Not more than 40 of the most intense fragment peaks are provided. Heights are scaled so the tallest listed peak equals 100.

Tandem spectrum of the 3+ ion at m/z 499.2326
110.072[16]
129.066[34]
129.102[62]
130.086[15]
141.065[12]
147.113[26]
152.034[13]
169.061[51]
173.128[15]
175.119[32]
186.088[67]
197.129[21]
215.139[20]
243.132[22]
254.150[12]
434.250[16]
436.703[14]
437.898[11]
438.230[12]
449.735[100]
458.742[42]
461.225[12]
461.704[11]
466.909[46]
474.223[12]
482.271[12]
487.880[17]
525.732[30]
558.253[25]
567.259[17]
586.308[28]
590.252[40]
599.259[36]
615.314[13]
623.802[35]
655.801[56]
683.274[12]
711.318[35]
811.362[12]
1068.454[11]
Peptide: GQIEEQKEM[+15.9949]MEK
How sure: weak, 55%
Competing matches: GQIEEQKEMM[+15.9949]EK (weak, 45%)
Positional isomers that this scan does not fully resolve.
Protein's organism: Homo sapiens
Peak labels under the best match:
y1	147.113
y5	683.274
y6	811.362
y8	1068.454
y9^2	599.259
y10^2	655.801
b2	186.088
y1-H2O	129.102
y1-NH3	130.086
y7-NH3^2	461.704
y8-H2O^2	525.732
y9-CH4SO^2	567.259
y9-H2O^2	590.252
y10-CH4SO^2	623.802
y11-NH3^2	711.318
b2-NH3	169.061

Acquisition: organism=Homo sapiens. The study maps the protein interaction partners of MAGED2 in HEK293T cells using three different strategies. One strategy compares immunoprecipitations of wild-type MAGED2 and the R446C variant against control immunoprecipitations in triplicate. Protein cleavage by trypsin. Fragmentation technique: HCD.